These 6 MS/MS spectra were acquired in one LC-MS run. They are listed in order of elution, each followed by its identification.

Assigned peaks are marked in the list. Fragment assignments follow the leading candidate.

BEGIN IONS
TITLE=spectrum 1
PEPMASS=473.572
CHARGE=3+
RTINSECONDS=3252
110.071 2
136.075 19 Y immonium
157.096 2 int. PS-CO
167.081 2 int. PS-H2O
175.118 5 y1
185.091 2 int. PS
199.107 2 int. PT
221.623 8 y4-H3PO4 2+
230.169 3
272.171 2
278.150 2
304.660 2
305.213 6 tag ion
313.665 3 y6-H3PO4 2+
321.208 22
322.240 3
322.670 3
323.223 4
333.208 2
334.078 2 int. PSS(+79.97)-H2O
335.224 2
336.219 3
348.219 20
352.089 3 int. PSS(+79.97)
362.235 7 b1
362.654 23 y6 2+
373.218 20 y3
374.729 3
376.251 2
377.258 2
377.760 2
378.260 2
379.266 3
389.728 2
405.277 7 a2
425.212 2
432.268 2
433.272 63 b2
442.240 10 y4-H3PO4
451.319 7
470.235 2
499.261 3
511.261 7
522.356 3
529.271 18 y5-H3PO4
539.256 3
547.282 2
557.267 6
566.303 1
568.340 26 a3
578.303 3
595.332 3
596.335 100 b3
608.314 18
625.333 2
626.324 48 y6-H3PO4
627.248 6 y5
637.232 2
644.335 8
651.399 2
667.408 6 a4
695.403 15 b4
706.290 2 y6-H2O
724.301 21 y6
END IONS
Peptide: (+304.21)-GAYVPSS(+79.97)PTR (near certain)
Elemental formula: C53[13C]7H97N14[15N]2O21P; Monoisotopic mass: 1417.6927 Da; Bonds covered: 7 of 9; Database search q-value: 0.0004

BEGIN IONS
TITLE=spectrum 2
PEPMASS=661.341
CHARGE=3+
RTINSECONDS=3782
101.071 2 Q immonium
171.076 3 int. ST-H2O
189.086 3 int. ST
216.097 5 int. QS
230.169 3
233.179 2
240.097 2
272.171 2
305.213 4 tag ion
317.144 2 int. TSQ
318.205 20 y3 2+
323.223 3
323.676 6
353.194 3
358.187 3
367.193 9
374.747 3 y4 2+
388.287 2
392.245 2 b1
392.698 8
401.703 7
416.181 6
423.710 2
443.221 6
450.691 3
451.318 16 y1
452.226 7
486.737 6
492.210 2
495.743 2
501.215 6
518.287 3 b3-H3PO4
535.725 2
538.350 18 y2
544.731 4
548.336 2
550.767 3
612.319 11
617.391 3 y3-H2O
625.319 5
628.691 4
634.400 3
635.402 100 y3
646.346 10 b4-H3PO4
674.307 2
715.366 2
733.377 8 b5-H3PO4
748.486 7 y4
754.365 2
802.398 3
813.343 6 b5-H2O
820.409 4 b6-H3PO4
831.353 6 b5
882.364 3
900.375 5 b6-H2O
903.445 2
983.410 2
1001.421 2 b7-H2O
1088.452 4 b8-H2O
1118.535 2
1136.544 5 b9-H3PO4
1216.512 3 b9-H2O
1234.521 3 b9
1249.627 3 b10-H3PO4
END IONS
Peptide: (+304.21)-SGS(+79.97)QSSTSQLPSK(+304.21) (very likely)
Elemental formula: C67[13C]14H139N18[15N]4O32P; Monoisotopic mass: 1981.0014 Da; Bonds covered: 6 of 12; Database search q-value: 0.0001

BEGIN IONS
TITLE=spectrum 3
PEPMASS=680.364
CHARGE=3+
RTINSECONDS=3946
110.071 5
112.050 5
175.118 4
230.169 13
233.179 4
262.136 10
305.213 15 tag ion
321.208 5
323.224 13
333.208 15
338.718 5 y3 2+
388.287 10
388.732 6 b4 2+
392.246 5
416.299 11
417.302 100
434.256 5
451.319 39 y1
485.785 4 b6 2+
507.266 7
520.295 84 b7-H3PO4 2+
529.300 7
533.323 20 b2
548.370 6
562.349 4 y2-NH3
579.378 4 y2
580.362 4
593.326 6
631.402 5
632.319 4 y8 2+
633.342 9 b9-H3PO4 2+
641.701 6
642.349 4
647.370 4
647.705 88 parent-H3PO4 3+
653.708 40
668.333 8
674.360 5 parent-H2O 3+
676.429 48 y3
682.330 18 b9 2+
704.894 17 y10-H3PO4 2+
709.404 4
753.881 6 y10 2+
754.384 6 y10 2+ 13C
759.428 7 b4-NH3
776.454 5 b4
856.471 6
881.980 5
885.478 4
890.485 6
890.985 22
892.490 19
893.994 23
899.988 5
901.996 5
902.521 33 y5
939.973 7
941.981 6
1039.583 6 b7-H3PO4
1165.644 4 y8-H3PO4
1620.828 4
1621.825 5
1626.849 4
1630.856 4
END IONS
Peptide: (+304.21)-IDSRPPS(+79.97)PEPQK(+304.21) (near certain)
Elemental formula: C74[13C]14H146N19[15N]4O29P; Monoisotopic mass: 2038.0746 Da; Bonds covered: 7 of 11; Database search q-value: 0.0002

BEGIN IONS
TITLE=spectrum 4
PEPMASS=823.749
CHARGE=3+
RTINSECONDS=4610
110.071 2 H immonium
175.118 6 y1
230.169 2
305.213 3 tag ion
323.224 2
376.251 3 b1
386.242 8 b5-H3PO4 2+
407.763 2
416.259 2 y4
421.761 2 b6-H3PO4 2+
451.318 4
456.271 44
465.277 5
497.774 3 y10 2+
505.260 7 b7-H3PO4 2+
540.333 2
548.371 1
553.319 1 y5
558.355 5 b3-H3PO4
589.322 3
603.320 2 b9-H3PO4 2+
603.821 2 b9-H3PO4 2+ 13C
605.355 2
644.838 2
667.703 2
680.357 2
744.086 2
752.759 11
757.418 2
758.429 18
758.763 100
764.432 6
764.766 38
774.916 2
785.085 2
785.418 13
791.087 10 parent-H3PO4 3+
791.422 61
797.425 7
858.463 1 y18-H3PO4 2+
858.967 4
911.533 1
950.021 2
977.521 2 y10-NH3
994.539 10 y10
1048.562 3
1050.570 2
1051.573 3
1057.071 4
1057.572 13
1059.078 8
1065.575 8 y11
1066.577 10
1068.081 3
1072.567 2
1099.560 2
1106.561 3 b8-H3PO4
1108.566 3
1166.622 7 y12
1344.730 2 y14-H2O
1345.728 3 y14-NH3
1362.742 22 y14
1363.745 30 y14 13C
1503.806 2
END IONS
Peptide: (+304.21)-ALS(+79.97)GRAS(+79.97)PVTAPSSGLHAAVR (near certain)
Elemental formula: C93[13C]7H172N30[15N]2O36P2; Monoisotopic mass: 2468.2263 Da; Bonds covered: 8 of 20; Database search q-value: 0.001

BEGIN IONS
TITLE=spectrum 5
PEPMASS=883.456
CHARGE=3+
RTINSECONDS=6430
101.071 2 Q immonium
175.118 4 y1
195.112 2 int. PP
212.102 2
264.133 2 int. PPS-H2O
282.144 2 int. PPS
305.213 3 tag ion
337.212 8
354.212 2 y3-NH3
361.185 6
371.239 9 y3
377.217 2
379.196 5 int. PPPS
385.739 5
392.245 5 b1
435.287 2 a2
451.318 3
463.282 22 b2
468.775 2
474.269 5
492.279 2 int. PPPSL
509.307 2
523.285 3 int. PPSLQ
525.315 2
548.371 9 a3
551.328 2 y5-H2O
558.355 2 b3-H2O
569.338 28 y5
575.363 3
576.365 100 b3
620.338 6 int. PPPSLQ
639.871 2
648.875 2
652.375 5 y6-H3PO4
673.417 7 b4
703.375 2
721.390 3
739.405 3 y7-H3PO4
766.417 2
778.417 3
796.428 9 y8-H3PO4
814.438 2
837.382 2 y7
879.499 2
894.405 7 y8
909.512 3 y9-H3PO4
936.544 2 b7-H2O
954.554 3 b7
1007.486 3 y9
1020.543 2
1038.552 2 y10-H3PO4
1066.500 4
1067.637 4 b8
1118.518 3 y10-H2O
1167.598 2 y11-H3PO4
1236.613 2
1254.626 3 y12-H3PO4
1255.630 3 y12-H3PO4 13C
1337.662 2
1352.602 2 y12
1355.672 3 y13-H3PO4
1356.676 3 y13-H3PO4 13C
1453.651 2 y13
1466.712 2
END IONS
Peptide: (+304.21)-SALPPPSLQTSEELGST(+79.97)PTPVR (very likely)
Elemental formula: C106[13C]7H188N27[15N]2O41P; Monoisotopic mass: 2647.3431 Da; Bonds covered: 14 of 21; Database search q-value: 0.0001

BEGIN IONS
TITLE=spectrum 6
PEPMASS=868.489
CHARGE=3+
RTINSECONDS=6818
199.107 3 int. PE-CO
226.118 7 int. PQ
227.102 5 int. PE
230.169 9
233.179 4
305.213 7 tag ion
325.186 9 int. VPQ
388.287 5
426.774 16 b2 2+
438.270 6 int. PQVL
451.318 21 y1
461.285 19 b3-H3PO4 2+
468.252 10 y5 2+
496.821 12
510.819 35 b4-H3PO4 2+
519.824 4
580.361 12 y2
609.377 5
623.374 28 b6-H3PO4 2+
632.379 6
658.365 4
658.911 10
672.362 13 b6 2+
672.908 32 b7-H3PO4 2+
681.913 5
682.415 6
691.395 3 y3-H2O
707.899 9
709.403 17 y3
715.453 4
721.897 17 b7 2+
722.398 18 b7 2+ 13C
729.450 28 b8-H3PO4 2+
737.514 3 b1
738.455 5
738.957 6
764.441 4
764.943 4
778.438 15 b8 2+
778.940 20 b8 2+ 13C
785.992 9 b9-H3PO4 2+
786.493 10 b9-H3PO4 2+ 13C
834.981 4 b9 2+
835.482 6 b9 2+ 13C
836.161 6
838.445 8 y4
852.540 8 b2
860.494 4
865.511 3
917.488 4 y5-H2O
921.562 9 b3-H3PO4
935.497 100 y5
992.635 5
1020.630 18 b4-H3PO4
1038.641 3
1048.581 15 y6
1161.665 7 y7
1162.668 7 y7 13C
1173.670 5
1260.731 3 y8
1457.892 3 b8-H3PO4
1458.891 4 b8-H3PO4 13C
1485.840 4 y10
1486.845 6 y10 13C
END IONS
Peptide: (+304.21)-K(+304.21)DS(+79.97)VPQVLLPEEEK(+304.21) (near certain)
Elemental formula: C95[13C]21H195N20[15N]6O37P; Monoisotopic mass: 2602.4441 Da; Bonds covered: 11 of 13; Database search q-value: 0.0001

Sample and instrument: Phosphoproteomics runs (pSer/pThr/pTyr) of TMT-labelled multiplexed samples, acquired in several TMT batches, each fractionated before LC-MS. TMT-labelled peptides enriched for phosphopeptides (pS/pT/pY), fractionated, analysed by LC-MS with a 180 min gradient. Experimental condition: fraction: 1. Digestion enzyme: trypsin. The spectra were recorded with HCD fragmentation.